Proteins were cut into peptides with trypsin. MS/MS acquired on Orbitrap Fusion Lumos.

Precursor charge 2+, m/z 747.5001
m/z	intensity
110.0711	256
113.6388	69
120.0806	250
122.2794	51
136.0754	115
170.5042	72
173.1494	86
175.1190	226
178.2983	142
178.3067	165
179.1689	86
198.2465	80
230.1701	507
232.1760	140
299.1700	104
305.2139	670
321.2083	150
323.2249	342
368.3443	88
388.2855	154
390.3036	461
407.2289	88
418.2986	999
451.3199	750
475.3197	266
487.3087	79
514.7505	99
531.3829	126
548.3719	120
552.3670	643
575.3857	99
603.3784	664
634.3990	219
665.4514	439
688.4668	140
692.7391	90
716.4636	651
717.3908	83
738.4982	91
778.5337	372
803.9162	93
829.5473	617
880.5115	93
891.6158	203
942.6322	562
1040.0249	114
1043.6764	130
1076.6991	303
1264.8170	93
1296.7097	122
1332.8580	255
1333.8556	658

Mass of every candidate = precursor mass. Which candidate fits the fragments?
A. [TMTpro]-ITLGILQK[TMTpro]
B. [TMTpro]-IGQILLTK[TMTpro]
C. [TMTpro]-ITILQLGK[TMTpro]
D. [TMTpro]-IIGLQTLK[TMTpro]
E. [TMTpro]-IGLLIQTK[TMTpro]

B = [TMTpro]-IGQILLTK[TMTpro].

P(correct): 0.99
Assigned peaks: b1+ 418.30, y1+ 451.32, cleaved tag 305.21, b3+ 603.38, b4+ 716.46, y2+ 552.37, b5+ 829.55, b6+ 942.63, a1+ 390.30, y3+ 665.45, y4+ 778.53, y7+ 1076.70, b2+ 475.32, y5+ 891.62, a4+ 688.47, b7+ 1043.68, int. GQI 299.17, a3+ 575.39, prec-H2O++ 738.50